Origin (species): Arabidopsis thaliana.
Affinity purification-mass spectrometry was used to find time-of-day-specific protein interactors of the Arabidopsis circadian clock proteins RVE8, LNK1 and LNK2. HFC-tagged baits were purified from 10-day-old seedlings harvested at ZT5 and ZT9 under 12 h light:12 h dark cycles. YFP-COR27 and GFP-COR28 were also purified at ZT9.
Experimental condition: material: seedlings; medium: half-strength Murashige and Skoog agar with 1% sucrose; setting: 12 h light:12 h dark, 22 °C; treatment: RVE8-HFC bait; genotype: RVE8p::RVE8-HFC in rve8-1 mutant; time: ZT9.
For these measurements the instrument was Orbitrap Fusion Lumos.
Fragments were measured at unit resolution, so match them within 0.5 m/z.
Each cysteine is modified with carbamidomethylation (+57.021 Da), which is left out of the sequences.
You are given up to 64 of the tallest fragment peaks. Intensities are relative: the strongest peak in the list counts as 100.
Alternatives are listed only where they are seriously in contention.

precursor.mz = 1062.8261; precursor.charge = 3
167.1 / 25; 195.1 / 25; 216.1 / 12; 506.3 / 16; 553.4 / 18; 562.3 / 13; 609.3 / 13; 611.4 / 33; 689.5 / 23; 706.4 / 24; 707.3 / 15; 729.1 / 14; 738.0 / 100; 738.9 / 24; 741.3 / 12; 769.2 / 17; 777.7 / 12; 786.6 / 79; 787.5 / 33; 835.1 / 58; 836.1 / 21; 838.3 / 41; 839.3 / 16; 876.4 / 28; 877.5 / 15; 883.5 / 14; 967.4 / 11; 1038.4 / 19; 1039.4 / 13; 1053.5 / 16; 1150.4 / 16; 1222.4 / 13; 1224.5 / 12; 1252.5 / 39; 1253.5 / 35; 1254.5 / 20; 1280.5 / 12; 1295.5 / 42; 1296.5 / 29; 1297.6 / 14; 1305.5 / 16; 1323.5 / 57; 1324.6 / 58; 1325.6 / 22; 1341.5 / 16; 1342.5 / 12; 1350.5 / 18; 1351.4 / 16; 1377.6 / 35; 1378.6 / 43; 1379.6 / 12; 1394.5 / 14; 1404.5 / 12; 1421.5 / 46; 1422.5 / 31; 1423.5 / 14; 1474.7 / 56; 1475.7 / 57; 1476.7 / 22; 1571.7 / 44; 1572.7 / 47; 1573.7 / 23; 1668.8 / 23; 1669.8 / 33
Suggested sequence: unidentified
Neutral mass: 3185.456 Da